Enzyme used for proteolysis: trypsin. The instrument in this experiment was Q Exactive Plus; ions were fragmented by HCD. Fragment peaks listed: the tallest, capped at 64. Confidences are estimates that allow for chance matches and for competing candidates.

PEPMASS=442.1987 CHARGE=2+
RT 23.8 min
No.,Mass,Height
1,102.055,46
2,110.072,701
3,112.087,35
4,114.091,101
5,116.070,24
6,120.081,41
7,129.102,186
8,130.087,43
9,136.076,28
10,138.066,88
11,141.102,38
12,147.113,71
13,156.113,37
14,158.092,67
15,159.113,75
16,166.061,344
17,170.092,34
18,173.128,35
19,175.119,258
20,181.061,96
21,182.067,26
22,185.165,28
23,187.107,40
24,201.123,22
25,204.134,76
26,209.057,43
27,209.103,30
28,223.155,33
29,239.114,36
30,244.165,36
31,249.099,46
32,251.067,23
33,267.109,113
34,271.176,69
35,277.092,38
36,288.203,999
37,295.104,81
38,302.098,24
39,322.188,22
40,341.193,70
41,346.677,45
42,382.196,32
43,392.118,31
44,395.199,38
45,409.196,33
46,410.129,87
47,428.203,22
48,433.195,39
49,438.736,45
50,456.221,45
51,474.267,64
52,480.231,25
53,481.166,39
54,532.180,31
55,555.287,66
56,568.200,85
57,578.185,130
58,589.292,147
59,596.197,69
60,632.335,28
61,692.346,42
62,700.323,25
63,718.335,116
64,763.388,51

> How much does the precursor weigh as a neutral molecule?
882.383 Da, i.e. (m/z − 1.00728) × 2.

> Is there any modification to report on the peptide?
Yes. What should be reported: formylation on the N-terminus.

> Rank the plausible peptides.
(fo)-HEDADIR
Match confidence: strong

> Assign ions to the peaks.
y1	175.119
y2	288.203
y4	474.267
y5	589.292
y6	718.335
b1	166.061
b2	295.104
b3	410.129
b4	481.166
b5	596.197
y1-NH3	158.092
y2-NH3	271.176
y6-H2O	700.323
b2-H2O	277.092
b3-H2O	392.118
b5-H2O	578.185
a1	138.066
a2	267.109
a5	568.200
p-H2O 2+	433.195
internal DAD	302.098
imm(E)	102.055
imm(H)	110.072
imm(R-NH3)	112.087